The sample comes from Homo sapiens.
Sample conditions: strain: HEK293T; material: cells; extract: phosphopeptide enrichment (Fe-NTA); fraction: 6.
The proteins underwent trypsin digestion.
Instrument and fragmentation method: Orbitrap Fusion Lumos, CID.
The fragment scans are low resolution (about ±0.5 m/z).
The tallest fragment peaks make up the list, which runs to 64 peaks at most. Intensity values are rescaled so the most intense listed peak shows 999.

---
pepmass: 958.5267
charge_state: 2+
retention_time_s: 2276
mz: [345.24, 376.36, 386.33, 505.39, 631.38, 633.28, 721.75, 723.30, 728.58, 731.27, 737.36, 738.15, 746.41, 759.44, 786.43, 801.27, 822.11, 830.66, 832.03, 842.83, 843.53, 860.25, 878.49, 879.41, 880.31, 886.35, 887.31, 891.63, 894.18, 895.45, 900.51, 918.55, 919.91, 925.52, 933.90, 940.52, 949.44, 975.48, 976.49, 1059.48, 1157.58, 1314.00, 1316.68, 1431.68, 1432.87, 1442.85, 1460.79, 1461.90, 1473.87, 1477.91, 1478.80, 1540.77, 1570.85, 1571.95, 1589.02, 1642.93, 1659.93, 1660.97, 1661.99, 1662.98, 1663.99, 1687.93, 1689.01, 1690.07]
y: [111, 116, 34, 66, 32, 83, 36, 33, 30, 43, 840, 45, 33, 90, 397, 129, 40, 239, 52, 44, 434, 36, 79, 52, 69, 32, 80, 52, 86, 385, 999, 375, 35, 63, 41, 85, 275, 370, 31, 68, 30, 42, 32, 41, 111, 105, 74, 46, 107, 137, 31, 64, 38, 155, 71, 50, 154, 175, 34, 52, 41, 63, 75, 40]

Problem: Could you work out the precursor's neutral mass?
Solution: 1915.039 Da, from (m/z − 1.00728) × 2.

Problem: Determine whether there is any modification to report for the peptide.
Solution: Yes, the peptide has a TMT 6/10/11-plex tag on the N-terminus, a TMT 6/10/11-plex tag on K3, phosphorylation on S5 and a TMT 6/10/11-plex tag on K10.

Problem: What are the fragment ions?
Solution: y1 = 376.36, y2 = 505.39, y3 = 633.28, y4 = 746.41, y5 = 843.53, y7 = 1157.58, y9 = 1571.95, y9++ = 786.43, b1 = 345.24, b3 = 759.44, b9 = 1540.77, y4-H2O = 728.58, y7-H3PO4 = 1059.48, y9-H3PO4 = 1473.87, y9-H3PO4++ = 737.36, b5-H3PO4 = 975.48, b8-H3PO4 = 1314.00, b9-H3PO4 = 1442.85, a4 = 878.49, parent-H2O++ = 949.44, b5-H3PO4 isotope = 976.49

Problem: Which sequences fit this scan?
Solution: (tmt)-DGK(tmt)FS(ph)PIQEK(tmt), confident, 99%